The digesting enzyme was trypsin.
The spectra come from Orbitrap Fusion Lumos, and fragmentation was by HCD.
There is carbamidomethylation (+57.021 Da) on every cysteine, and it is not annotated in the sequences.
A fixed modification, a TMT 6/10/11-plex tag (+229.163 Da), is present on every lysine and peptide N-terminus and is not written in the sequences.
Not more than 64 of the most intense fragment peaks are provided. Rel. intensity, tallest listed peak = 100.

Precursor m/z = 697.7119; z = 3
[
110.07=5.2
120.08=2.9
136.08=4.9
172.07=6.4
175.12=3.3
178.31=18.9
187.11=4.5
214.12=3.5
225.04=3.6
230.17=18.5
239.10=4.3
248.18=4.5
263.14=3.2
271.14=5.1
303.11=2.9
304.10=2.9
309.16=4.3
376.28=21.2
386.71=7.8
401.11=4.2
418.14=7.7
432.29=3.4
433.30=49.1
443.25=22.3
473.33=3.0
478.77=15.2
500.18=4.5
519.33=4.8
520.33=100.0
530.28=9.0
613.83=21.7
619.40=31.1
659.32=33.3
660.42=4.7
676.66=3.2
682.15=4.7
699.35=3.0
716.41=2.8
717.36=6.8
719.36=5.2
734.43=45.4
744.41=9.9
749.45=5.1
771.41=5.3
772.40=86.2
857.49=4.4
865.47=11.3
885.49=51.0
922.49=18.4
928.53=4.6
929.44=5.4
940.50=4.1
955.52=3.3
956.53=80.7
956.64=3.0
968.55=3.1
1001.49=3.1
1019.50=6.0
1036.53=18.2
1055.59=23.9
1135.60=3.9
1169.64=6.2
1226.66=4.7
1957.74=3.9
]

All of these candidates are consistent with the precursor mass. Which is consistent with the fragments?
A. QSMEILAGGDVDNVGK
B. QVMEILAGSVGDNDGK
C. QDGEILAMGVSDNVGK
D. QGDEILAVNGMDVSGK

D - QGDEILAVNGMDVSGK. Totals of matched b and y ions: 2 for A, 2 for B, 8 for C and 17 for D.

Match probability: 99%
Ion assignments:
mz,ion
376.28,y1
433.30,y2
520.33,y3
619.40,y4
734.43,y5
865.47,y6
922.49,y7
1036.53,y8
1135.60,y9
530.28,b3
659.32,b4
772.40,b5
885.49,b6
956.53,b7
1055.59,b8
1169.64,b9
1226.66,b10
716.41,y5-H2O
1019.50,y8-NH3
744.41,a5
928.53,a7
172.07,int NG
187.11,int VS
214.12,int VN
271.14,int VNG
303.11,int NGM
304.10,int GMD
418.14,int NGMD
230.17,cleaved tag